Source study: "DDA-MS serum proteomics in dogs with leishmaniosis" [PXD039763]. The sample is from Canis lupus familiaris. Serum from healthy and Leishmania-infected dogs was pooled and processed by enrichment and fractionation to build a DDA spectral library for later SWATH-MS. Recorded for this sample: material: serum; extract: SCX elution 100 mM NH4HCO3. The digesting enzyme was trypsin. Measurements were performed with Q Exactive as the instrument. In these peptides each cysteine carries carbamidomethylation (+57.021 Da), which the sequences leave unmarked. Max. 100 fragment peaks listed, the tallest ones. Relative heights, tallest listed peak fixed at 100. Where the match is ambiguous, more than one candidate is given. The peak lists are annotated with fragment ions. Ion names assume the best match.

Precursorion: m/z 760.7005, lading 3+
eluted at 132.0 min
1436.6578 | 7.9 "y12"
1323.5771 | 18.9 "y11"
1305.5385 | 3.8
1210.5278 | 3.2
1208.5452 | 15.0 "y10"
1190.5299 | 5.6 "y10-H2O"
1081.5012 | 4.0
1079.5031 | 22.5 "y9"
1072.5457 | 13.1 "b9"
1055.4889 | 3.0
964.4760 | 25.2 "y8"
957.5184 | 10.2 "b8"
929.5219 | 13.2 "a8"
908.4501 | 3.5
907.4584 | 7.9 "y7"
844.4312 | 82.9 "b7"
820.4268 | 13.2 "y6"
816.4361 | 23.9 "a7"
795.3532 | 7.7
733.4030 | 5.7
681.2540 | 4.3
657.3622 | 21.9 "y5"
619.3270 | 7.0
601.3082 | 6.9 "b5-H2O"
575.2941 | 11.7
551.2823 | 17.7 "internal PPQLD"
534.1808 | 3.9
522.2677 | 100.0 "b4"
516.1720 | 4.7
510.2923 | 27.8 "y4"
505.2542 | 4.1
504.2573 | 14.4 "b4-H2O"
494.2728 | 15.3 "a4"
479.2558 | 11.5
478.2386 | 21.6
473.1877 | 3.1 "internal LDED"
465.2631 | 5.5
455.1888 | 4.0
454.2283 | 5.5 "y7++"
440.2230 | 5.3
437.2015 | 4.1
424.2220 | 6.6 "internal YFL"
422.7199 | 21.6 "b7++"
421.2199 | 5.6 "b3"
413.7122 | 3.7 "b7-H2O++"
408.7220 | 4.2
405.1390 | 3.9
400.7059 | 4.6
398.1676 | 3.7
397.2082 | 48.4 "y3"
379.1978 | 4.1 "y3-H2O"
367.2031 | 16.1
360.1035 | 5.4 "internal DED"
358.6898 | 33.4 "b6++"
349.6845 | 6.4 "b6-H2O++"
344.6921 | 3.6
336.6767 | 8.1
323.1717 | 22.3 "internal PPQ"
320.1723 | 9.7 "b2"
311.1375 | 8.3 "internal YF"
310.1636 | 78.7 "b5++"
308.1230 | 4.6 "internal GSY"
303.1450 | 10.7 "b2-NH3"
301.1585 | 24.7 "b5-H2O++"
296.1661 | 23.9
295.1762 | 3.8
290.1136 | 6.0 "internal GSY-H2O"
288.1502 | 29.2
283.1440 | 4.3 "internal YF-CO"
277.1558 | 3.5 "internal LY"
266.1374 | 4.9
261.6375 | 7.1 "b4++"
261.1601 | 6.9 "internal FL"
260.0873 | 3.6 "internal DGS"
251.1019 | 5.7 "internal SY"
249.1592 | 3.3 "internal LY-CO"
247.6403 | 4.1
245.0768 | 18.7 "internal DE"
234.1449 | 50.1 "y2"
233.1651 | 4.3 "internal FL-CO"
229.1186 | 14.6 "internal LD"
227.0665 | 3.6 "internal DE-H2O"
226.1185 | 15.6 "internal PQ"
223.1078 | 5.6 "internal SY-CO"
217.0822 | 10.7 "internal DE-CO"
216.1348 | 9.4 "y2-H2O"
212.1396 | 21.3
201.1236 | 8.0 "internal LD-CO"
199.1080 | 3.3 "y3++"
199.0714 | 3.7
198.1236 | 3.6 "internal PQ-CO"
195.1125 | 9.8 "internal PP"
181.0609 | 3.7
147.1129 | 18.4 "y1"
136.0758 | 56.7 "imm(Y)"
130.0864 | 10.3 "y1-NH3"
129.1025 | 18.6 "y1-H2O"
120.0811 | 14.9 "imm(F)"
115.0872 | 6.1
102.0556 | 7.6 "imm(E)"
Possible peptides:
1. YRTTPPQLDEDGSYFLYSK - 0.99
PTMs: none; Mass error: +2.2 ppm; Share of listed intensity explained: 81%; Bond coverage: 17 of 18; Observed mass: 2279.080 Da; Stretches of unproven order: Y1-R2